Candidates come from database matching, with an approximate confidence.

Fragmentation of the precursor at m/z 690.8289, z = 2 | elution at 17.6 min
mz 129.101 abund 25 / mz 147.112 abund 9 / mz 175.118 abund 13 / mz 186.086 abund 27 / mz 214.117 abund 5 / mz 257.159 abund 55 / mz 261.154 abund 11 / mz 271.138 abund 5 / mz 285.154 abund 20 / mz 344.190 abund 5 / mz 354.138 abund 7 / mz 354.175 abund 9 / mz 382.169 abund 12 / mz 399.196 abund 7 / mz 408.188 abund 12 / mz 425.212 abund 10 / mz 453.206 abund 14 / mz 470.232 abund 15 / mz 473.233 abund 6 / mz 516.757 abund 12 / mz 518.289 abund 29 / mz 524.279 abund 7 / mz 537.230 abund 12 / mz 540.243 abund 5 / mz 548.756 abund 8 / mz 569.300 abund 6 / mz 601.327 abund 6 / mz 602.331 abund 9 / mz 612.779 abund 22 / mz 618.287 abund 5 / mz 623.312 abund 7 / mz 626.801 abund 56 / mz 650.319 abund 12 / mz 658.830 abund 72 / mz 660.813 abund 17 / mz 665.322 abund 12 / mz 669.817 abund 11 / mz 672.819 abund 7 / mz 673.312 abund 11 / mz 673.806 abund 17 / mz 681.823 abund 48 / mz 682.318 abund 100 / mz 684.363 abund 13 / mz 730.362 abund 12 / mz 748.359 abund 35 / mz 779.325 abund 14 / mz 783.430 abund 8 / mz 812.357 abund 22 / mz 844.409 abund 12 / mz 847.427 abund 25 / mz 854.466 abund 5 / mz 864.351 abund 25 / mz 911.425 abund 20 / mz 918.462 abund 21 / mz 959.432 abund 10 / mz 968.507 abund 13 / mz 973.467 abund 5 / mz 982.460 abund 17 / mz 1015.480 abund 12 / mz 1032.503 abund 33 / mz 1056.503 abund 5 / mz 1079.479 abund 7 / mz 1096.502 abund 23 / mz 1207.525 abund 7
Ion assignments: y1-H2O at 129.101; y1 at 147.112; b3 at 186.086; VN internal at 214.117; a4 at 257.159; y2 at 261.154; GVN internal at 271.138; b4 at 285.154; y3-CH4SO at 344.190; b5-NH3 at 382.169; b5 at 399.196; y3 at 408.188; b6-NH3 at 453.206; b6 at 470.232; y4-CH4SO at 473.233; y9-CH4SO++ at 516.757; y4 at 537.230; y9-NH3++ at 540.243; y9++ at 548.756; b7 at 569.300; y5-CH4SO at 601.327; y11-NH3++ at 618.287; y11++ at 626.801; precursor-CH4SO++ at 658.830; y5 at 665.322; precursor-H2O++ at 681.823; precursor-NH3++ at 682.318; y6-CH4SO at 748.359; y6 at 812.357; y7-CH4SO at 847.427; y7 at 911.425; y8-CH4SO at 918.462; b10 at 973.467; y8 at 982.460; y9-CH4SO at 1032.503; b11-CH4SO at 1056.503; y9-NH3 at 1079.479; y9 at 1096.502
Peptide candidates:
- AGGVNAVM[Oxidation]KEM[Oxidation]NK: 99%
Formula: C55H97N17O20S2 | Monoisotopic mass: 1379.6537 Da | Backbone bonds with an ion: 11 of 12 | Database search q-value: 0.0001 | From protein: Dihydroxy-acid dehydratase (ilvD, A5FEX8) | Position in protein: 324-336 | Residues the ladder does not order: A1-G2

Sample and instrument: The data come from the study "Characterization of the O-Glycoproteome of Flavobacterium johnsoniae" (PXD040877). Sample from Flavobacterium johnsoniae UW101. Sample conditions: strain: UW101; material: soluble fraction; extract: SDS-PAGE gel bands, trypsin digest. Digestion: trypsin. Instrument used: Orbitrap Fusion Lumos.